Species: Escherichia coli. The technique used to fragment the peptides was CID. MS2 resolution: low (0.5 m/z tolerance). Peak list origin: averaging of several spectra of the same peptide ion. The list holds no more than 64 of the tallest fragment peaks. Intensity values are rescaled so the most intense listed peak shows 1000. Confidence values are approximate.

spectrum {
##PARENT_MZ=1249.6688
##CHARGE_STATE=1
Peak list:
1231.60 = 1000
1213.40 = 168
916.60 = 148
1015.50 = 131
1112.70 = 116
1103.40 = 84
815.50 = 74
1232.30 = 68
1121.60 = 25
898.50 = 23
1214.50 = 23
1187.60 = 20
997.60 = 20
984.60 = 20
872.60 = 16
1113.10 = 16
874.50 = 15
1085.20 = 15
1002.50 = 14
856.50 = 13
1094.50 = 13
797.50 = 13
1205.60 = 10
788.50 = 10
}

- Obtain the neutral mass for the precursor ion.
  From (m/z − 1.00728) × 1 we get 1248.662 Da.

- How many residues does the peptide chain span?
  Length: 11 residues.

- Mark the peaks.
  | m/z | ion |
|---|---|
| 815.50 | y_7 |
| 916.60 | y_8 |
| 1015.50 | y_9 |
| 1112.70 | y_10 |
| 1103.40 | b_10 |
| 1231.60 | precursor-H2O |

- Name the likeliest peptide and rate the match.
  HPVTPWGVQTK, probability 0.99